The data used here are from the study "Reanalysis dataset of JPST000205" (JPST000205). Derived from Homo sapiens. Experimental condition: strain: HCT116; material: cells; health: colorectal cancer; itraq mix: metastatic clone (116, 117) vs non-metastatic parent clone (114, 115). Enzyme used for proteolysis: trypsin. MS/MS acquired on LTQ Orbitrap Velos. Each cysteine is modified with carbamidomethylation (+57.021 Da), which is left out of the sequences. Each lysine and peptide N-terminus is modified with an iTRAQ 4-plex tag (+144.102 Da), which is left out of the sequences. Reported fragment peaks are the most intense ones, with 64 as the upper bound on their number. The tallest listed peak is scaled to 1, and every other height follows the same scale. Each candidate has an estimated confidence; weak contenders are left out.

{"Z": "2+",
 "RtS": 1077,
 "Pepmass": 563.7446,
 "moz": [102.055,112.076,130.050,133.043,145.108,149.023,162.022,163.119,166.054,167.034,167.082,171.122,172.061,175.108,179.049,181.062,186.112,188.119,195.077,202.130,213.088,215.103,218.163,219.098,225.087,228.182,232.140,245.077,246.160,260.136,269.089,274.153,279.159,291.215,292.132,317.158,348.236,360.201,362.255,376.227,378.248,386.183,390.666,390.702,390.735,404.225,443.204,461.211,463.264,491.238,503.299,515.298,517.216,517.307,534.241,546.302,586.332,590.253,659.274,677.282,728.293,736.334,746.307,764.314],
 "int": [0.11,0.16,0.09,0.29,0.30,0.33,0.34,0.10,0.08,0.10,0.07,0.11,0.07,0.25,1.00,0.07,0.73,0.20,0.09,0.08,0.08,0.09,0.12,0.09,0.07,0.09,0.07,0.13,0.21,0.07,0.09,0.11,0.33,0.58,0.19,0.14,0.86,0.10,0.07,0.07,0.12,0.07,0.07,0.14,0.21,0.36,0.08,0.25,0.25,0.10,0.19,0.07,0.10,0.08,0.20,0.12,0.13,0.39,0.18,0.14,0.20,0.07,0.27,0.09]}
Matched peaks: y1 at 179.049, b5 at 590.253, tag ion at 145.108, Imm-C(cam) at 133.043, b7-H2O at 746.307, b4 at 461.211, y2 at 292.132, b6-H2O at 659.274, b2 at 317.158, b6 at 677.282, Imm-E at 102.055, b7 at 764.314, b4-H2O at 443.204, b1 at 202.130, b3-H2O at 386.183
First choice: GDSGESSALC, probability 99%
PTMs: only the fixed ones
Formula: C40[13C]3H71N12[15N]O20S
Mass error: +1.5 ppm
Measured neutral mass: 1125.475 Da
Residues the ladder does not order: S3-G4